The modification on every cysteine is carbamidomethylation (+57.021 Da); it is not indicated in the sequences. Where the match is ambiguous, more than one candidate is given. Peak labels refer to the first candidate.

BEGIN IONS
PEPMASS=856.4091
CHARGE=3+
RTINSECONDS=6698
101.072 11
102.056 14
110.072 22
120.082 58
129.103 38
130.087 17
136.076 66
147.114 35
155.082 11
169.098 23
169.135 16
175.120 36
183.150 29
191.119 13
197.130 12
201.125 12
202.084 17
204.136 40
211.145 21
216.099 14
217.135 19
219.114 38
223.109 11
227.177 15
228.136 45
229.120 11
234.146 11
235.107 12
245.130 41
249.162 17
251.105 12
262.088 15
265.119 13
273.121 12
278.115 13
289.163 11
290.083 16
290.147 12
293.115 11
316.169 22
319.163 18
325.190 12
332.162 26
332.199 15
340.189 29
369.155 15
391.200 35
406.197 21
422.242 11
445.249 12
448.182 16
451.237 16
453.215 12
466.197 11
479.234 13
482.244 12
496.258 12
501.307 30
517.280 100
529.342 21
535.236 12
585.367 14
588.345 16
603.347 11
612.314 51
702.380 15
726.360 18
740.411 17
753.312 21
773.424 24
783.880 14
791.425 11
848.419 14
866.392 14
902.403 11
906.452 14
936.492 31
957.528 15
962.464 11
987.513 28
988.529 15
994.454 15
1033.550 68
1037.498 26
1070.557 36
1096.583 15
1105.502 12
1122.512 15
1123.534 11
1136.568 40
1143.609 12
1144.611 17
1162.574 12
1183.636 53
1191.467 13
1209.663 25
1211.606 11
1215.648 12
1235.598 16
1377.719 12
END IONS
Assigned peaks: 517.280 -> y9²⁺, 1033.550 -> y9, 136.076 -> immonium Y, 120.082 -> immonium F, 612.314 -> y5, 175.120 -> y1, 936.492 -> y8, 110.072 -> immonium H, 726.360 -> y6, 290.083 -> b2, 262.088 -> a2, 102.056 -> immonium E, 1191.467 -> b9, 1162.574 -> y10, 325.190 -> PLN internal, 289.163 -> y2, 422.242 -> PPLN internal
What it could be:
1) CEPEDHYFLLTEPPLNPPENR - 0.90
PTMs: only the fixed ones; Chemical formula: C114H167N29O37S; Cleavages seen: 9 of 20; Source protein: Actin-related protein 3 (ARP3, Q59Z11); Position in protein: 110-130

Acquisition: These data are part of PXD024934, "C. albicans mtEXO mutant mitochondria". The sample derives from Candida albicans. Experimental condition: material: isolated mitochondria; extract: FASP trypsin digest. Proteins were digested with trypsin. Instrument and fragmentation method: LTQ Orbitrap Elite, HCD.